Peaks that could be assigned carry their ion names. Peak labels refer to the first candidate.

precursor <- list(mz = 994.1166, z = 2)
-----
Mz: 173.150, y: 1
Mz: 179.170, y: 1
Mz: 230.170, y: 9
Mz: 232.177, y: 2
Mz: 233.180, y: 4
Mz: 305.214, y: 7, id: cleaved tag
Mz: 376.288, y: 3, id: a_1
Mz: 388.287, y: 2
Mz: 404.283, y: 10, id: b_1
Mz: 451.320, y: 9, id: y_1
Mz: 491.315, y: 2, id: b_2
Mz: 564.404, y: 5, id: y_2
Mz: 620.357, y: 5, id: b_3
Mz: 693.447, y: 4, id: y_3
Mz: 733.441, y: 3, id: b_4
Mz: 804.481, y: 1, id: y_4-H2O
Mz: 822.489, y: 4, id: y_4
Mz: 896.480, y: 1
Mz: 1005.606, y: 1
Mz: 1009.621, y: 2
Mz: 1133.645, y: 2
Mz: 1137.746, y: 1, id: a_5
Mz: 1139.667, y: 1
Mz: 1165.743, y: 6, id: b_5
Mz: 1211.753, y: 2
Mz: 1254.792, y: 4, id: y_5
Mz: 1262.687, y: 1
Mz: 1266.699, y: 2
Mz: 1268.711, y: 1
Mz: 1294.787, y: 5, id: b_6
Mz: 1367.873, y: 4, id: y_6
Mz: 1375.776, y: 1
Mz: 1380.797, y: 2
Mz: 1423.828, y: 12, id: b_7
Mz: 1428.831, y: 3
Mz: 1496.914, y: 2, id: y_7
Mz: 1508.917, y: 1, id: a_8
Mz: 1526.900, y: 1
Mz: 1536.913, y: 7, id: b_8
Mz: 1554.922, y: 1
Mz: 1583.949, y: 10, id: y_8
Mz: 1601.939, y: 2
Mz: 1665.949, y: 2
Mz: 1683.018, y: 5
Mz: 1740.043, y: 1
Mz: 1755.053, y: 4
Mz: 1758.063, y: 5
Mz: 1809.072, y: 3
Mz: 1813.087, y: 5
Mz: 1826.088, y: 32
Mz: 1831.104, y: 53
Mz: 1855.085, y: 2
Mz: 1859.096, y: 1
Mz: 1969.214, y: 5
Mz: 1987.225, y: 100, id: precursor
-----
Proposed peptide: (+304.21)-VSELK(+304.21)EELK(+304.21)
Match probability: 0.99
Other possibilities: none
Mods: a TMTpro tag on the N-terminus, a TMTpro tag on K5 and a TMTpro tag on K9
Formula: C71[13C]21H158N14[15N]6O26
Precursor error: +0.2 ppm
Intensity explained: 56%
Bond coverage: 8 of 8
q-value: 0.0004
Protein: Heterogeneous nuclear ribonucleoprotein U (HNRNPU, A0A9F2QZT4)
Protein's organism: Python bivittatus
Order taken from the database: none

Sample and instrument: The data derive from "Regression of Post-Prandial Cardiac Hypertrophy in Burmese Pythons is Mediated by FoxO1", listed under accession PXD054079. The biological material was derived from Python bivittatus. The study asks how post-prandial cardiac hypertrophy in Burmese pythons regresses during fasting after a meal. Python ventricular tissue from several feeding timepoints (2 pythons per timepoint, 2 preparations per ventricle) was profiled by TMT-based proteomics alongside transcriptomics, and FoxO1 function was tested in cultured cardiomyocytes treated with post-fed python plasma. Ventricle lysed in SDS buffer, reduced/alkylated, SP3 digestion with Lys-C/trypsin, TMTpro 16-plex labelling, high-pH reversed-phase fractionation into 12 fractions, nano C18 LC on Q Exactive HF-X, HCD MS2 data-dependent top-15. Experimental condition: material: heart ventricle tissue; mixed: pooled feeding timepoints (TMT multiplex). The proteins were cleaved with trypsin. Instrument | Q Exactive HF-X. Where isotope peaks gave a fragment's charge, it was converted to its singly charged m/z.